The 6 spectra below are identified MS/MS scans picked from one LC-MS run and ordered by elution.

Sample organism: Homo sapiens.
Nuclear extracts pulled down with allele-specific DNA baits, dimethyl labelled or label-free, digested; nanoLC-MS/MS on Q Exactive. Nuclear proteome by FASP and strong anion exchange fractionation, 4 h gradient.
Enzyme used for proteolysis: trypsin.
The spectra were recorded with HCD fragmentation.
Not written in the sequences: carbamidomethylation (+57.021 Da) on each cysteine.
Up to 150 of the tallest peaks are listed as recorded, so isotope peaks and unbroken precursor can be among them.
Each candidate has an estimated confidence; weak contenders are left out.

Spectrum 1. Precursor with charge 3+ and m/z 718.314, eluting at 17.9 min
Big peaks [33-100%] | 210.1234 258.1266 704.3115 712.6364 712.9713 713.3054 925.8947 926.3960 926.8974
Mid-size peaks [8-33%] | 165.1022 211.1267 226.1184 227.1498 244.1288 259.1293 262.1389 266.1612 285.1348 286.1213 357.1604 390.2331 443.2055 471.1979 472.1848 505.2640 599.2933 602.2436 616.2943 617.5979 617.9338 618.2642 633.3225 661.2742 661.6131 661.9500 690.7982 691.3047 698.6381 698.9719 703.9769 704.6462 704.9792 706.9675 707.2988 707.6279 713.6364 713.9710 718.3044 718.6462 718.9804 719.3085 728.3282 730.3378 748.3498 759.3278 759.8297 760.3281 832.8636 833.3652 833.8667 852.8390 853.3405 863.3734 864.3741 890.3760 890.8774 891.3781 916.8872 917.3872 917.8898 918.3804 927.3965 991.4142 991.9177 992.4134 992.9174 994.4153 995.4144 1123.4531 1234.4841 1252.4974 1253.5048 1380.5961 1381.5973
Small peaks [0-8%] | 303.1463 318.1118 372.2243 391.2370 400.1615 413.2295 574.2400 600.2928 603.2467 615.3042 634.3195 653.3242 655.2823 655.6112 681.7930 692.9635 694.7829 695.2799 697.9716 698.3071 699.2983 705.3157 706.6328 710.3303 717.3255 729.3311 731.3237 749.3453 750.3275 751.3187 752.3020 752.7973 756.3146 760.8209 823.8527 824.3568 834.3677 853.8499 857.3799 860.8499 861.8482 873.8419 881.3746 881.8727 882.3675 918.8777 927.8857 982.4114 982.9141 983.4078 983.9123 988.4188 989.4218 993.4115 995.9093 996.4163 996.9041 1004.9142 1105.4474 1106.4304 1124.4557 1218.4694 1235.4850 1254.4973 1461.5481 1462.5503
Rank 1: (carb)-KMADFHKEEMDDQDKDK 0.99
Formula: C88H137N25O34S2
Explained intensity: 66%
Organism: Homo sapiens
Marked peaks: 244.1288 -> y2-H2O+ | 262.1389 -> y2+ | 266.1612 -> internal-HK | 285.1348 -> b2-H2O+ | 286.1213 -> b2-NH3+ | 303.1463 -> b2+ | 318.1118 -> internal-MAD | 357.1604 -> b3-NH3+ | 372.2243 -> y3-H2O+ | 390.2331 -> y3+ | 391.2370 -> y3+ iso1 | 400.1615 -> internal-DFH | 413.2295 -> internal-FHK | 471.1979 -> b4-H2O+ | 472.1848 -> b4-NH3+ | 505.2640 -> y4+ | 615.3042 -> y5-H2O+ | 616.2943 -> y5-NH3+ | 617.5979 -> y15+++ | 617.9338 -> y15+++ iso1 | 618.2642 -> y15+++ iso2 | 633.3225 -> y5+ | 661.2742 -> y16+++ | 661.6131 -> y16+++ iso1 | 661.9500 -> y16+++ iso2 | 681.7930 -> y11-H2O++ | 690.7982 -> y11++ | 691.3047 -> y11++ iso1 | 694.7829 -> b11-NH3++ | 695.2799 -> b11-NH3++ iso1 | 712.6364 -> p-NH3+++ | 712.9713 -> p-NH3+++ iso1 | 713.3054 -> p-NH3+++ iso2 | 713.6364 -> p-NH3+++ iso3 | 730.3378 -> y6-H2O+ | 731.3237 -> y6-NH3+ | 748.3498 -> y6+ | 750.3275 -> y12-H2O++ | 752.3020 -> b12-NH3++ | 752.7973 -> b12-NH3++ iso1 | 756.3146 -> b6-NH3+ | 759.3278 -> y12++ | 759.8297 -> y12++ iso1 | 760.3281 -> y12++ iso2 | 823.8527 -> y13-H2O++ | 824.3568 -> y13-NH3++ | 832.8636 -> y13++ | 833.3652 -> y13++ iso1 | 833.8667 -> y13++ iso2 | 834.3677 -> y13++ iso3 | 863.3734 -> y7+ | 864.3741 -> y7+ iso1 | 873.8419 -> b14-NH3++ | 881.3746 -> y14-H2O++ | 881.8727 -> y14-H2O++ iso1 | 882.3675 -> y14-H2O++ iso2 | 890.3760 -> y14++ | 890.8774 -> y14++ iso1 | 891.3781 -> y14++ iso2 | 916.8872 -> y15-H2O++ | 917.3872 -> y15-NH3++ | 917.8898 -> y15-NH3++ iso1 | 925.8947 -> y15++ | 926.3960 -> y15++ iso1 | 926.8974 -> y15++ iso2 | 927.3965 -> y15++ iso3 | 982.4114 -> y16-H2O++ | 982.9141 -> y16-H2O++ iso1 | 983.4078 -> y16-H2O++ iso2 | 983.9123 -> y16-H2O++ iso3 | 991.4142 -> y16++ | 991.9177 -> y16++ iso1 | 992.4134 -> y16++ iso2 | 992.9174 -> y16++ iso3 | 994.4153 -> y8+ | 995.4144 -> y8+ iso1 | 996.4163 -> y8+ iso2 | 1105.4474 -> y9-H2O+ | 1106.4304 -> y9-NH3+ | 1123.4531 -> y9+ | 1124.4557 -> y9+ iso1 | 1234.4841 -> y10-H2O+ | 1235.4850 -> y10-H2O+ iso1 | 1252.4974 -> y10+ | 1253.5048 -> y10+ iso1 | 1254.4973 -> y10+ iso2 | 1380.5961 -> y11+ | 1381.5973 -> y11+ iso1

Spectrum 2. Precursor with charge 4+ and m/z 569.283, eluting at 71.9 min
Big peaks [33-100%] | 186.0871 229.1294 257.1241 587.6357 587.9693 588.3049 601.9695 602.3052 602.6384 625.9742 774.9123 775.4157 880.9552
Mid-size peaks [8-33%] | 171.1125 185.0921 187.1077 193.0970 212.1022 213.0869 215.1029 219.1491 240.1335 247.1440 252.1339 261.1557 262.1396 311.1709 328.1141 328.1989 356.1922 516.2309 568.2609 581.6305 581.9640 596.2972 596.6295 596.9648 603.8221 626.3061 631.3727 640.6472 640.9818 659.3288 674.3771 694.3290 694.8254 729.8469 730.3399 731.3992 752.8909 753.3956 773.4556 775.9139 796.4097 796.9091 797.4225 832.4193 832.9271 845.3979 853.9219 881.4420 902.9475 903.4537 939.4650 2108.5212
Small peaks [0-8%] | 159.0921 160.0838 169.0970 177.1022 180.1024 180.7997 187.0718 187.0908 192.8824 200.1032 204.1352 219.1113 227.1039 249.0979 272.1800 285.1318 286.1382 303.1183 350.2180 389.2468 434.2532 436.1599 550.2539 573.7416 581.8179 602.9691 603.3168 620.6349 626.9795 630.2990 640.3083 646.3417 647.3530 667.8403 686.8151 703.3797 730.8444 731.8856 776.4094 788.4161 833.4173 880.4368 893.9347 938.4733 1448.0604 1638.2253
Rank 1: (carb)-GGAAVDPDSGLEHSAHVLEKGGK 0.98
Formula: C95H152N30O35
Explained intensity: 31%
Organism: Homo sapiens
Marked peaks: 187.1077 -> y2-NH3+ | 200.1032 -> internal-GAA | 204.1352 -> y2+ | 261.1557 -> y3+ | 286.1382 -> internal-AVD | 328.1141 -> internal-DPD | 350.2180 -> internal-HVL | 389.2468 -> y4+ | 434.2532 -> y8++ | 581.8179 -> y11++ | 587.6357 -> y17+++ | 587.9693 -> y17+++ iso1 | 588.3049 -> y17+++ iso2 | 625.9742 -> y18+++ | 626.3061 -> y18+++ iso1 | 631.3727 -> y6+ | 646.3417 -> y12++ | 731.3992 -> y14++ | 774.9123 -> y15++ | 775.4157 -> y15++ iso1 | 775.9139 -> y15++ iso2 | 776.4094 -> y15++ iso3 | 832.4193 -> y16++ | 832.9271 -> y16++ iso1 | 880.9552 -> y17++ | 938.4733 -> y18++

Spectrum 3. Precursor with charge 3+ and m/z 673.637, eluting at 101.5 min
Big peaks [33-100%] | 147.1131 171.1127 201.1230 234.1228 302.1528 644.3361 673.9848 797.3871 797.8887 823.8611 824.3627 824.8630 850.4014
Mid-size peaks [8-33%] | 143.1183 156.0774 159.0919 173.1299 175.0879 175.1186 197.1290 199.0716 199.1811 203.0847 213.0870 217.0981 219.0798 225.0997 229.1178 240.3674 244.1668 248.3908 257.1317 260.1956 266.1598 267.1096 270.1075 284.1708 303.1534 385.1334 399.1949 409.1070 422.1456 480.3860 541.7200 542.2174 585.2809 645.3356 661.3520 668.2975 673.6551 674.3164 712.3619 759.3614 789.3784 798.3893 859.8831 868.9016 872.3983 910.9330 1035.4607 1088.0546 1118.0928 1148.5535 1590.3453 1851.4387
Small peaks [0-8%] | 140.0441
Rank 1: VAMAPDGN(deam)GGLYCALEDHK 0.99
Formula: C85H131N23O30S2
Explained intensity: 36%
Organism: Homo sapiens
Marked peaks: 143.1183 -> a2+ | 147.1131 -> y1+ | 171.1127 -> b2+ | 266.1598 -> y2-H2O+ | 270.1075 -> internal-PDG | 284.1708 -> y2+ | 302.1528 -> b3+ | 303.1534 -> b3+ iso1 | 385.1334 -> internal-PDGN(deam) | 399.1949 -> y3+ | 585.2809 -> b6+ | 712.3619 -> y6+ | 823.8611 -> y15++ | 824.3627 -> y15++ iso1 | 824.8630 -> y15++ iso2 | 872.3983 -> y7+ | 1035.4607 -> y8+ | 1148.5535 -> y9+

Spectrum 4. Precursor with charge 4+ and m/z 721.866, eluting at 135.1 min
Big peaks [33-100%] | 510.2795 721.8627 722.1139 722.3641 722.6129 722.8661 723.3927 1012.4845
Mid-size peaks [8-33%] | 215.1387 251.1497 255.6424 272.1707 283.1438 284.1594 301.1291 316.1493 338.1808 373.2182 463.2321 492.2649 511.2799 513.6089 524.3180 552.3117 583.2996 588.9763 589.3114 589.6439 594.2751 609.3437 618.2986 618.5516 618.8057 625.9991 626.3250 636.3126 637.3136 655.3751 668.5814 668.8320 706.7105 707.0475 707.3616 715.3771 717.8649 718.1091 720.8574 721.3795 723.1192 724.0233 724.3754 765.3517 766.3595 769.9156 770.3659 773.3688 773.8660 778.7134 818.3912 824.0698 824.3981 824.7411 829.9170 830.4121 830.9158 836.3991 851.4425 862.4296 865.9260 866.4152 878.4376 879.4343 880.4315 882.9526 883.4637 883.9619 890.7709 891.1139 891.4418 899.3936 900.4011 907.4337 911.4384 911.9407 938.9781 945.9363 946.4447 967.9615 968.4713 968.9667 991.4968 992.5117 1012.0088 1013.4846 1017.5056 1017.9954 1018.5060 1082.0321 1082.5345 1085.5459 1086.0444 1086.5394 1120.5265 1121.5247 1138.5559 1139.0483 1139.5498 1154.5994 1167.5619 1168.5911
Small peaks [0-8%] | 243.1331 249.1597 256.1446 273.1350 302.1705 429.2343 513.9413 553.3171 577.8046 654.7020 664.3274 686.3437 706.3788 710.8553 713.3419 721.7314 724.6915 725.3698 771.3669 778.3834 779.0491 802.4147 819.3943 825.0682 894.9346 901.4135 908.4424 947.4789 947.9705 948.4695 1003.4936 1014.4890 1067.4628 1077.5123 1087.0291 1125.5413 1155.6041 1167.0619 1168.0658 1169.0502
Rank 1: TLSLHYFEEPELRDGFVQNVHTPR 0.99
Formula: C130H194N36O39
Explained intensity: 48%
Organism: Homo sapiens
Marked peaks: 215.1387 -> b2+ | 255.6424 -> y4++ | 256.1446 -> y4++ iso1 | 272.1707 -> y2+ | 284.1594 -> b3-H2O+ | 302.1705 -> b3+ | 338.1808 -> internal-SLH | 373.2182 -> y3+ | 492.2649 -> y4-H2O+ | 510.2795 -> y4+ | 511.2799 -> y4+ iso1 | 513.6089 -> y13+++ | 513.9413 -> y13+++ iso1 | 524.3180 -> a5+ | 552.3117 -> b5+ | 553.3171 -> b5+ iso1 | 577.8046 -> y10++ | 588.9763 -> y15+++ | 589.3114 -> y15+++ iso1 | 589.6439 -> y15+++ iso2 | 609.3437 -> y5+ | 626.3250 -> y11-H2O++ | 715.3771 -> b6+ | 721.8627 -> p++++ | 722.1139 -> p++++ iso1 | 722.3641 -> p++++ iso2 | 722.6129 -> p++++ iso3 | 724.0233 -> y18+++ | 769.9156 -> y13++ | 778.3834 -> y19+++ | 824.0698 -> y20+++ | 824.3981 -> y20+++ iso1 | 851.4425 -> y7+ | 862.4296 -> b7+ | 865.9260 -> b14++ | 882.9526 -> y15++ | 890.7709 -> y22+++ | 938.9781 -> y16-NH3++ | 947.4789 -> y16++ | 967.9615 -> b16++ | 968.4713 -> b16++ iso1 | 968.9667 -> b16++ iso2 | 991.4968 -> b8+ | 1003.4936 -> y17-NH3++ | 1012.0088 -> y17++ | 1017.5056 -> b17++ | 1085.5459 -> y18++ | 1086.0444 -> y18++ iso1 | 1086.5394 -> y18++ iso2 | 1120.5265 -> b9+ | 1121.5247 -> b9+ iso1 | 1138.5559 -> b19++ | 1139.0483 -> b19++ iso1 | 1139.5498 -> b19++ iso2 | 1154.5994 -> y10+ | 1155.6041 -> y10+ iso1 | 1167.0619 -> y19++ | 1167.5619 -> y19++ iso1 | 1168.0658 -> y19++ iso2

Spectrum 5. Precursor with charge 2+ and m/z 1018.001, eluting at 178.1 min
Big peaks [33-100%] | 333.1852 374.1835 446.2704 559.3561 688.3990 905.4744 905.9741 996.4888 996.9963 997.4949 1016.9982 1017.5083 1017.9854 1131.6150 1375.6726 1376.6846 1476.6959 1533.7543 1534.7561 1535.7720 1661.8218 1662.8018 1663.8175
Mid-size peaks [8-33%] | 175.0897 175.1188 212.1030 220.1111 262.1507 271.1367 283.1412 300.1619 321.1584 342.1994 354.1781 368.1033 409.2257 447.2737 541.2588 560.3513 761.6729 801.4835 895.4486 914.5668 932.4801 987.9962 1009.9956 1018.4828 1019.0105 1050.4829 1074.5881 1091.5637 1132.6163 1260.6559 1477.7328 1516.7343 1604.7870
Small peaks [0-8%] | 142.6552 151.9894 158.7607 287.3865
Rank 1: (carb)-AMKGAGTDEGCLIEILASR 0.99
Formula: C83H143N25O30S2
Explained intensity: 54%
Organism: Homo sapiens
Marked peaks: 175.1188 -> y1+ | 262.1507 -> y2+ | 333.1852 -> y3+ | 374.1835 -> b3+ | 446.2704 -> y4+ | 447.2737 -> y4+ iso1 | 541.2588 -> b6-H2O+ | 559.3561 -> y5+ | 688.3990 -> y6+ | 801.4835 -> y7+ | 895.4486 -> y17++ | 914.5668 -> y8+ | 1074.5881 -> y9+ | 1131.6150 -> y10+ | 1132.6163 -> y10+ iso1 | 1260.6559 -> y11+ | 1375.6726 -> y12+ | 1376.6846 -> y12+ iso1 | 1516.7343 -> y14-NH3+ | 1533.7543 -> y14+ | 1534.7561 -> y14+ iso1 | 1535.7720 -> y14+ iso2 | 1604.7870 -> y15+ | 1661.8218 -> y16+

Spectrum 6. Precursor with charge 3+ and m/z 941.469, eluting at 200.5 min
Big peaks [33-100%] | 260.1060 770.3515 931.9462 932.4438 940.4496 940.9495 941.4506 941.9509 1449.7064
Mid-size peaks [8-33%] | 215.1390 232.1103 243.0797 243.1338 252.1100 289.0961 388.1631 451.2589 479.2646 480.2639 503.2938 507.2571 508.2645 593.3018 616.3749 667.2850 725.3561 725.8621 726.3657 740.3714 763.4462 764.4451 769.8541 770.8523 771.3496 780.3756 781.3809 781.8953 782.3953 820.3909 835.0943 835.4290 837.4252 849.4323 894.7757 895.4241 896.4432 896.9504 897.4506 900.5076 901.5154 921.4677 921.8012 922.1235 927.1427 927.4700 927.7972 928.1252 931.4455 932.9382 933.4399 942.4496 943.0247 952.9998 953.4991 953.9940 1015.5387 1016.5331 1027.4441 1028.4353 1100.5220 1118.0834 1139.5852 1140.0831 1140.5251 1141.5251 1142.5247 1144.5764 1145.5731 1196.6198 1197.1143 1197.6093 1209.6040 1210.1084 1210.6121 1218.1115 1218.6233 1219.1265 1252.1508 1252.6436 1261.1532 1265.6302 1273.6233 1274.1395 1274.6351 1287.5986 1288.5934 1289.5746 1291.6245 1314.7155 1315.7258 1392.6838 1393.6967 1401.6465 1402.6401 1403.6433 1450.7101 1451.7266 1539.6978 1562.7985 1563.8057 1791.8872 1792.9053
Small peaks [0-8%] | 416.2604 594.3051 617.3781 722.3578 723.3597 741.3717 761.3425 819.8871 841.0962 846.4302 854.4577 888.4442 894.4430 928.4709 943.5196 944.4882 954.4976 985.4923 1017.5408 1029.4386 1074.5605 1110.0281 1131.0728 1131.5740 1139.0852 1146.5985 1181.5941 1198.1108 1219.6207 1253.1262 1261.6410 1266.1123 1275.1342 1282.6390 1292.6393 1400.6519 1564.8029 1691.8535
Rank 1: VCQGTSNK(carb)LTQLGTFEDHFLSLQR 0.90; else (carb)-VCQGTSNKLTQLGTFEDHFLSLQR 0.05
The site of the modification is ambiguous.
Formula: C121H192N36O40S
Explained intensity: 35%
Organism: Homo sapiens
Marked peaks, taking the likeliest candidate: 232.1103 -> a2+ | 260.1060 -> b2+ | 388.1631 -> b3+ | 416.2604 -> y3+ | 503.2938 -> y4+ | 508.2645 -> y8++ | 616.3749 -> y5+ | 617.3781 -> y5+ iso1 | 725.3561 -> y12++ | 725.8621 -> y12++ iso1 | 726.3657 -> y12++ iso2 | 763.4462 -> y6+ | 764.4451 -> y6+ iso1 | 781.8953 -> y13++ | 782.3953 -> y13++ iso1 | 837.4252 -> y14-NH3++ | 895.4241 -> b16-H2O++ | 896.4432 -> y15++ | 896.9504 -> y15++ iso1 | 897.4506 -> y15++ iso2 | 900.5076 -> y7+ | 901.5154 -> y7+ iso1 | 944.4882 -> y16-NH3++ | 952.9998 -> y16++ | 953.4991 -> y16++ iso1 | 953.9940 -> y16++ iso2 | 954.4976 -> y16++ iso3 | 1015.5387 -> y8+ | 1016.5331 -> y8+ iso1 | 1017.5408 -> y8+ iso2 | 1139.0852 -> y19++ | 1139.5852 -> y19++ iso1 | 1140.0831 -> y19++ iso2 | 1144.5764 -> y9+ | 1145.5731 -> y9+ iso1 | 1209.6040 -> y21-NH3++ | 1210.1084 -> y21-NH3++ iso1 | 1210.6121 -> y21-NH3++ iso2 | 1218.1115 -> y21++ | 1218.6233 -> y21++ iso1 | 1219.1265 -> y21++ iso2 | 1219.6207 -> y21++ iso3 | 1273.6233 -> y10-H2O+ | 1274.6351 -> y10-H2O+ iso1 | 1291.6245 -> y10+ | 1392.6838 -> y11+ | 1393.6967 -> y11+ iso1 | 1449.7064 -> y12+ | 1450.7101 -> y12+ iso1 | 1562.7985 -> y13+ | 1563.8057 -> y13+ iso1 | 1564.8029 -> y13+ iso2 | 1791.8872 -> y15+ | 1792.9053 -> y15+ iso1
Likely also present: ELVHNFLMDLCCSLK, charge 2, m/z 939.95; its peaks: 243.1338 -> b2+ | 507.2571 -> y4+ | 593.3018 -> b5+ | 667.2850 -> y5+ | 740.3714 -> b6+ | 780.3756 -> y6+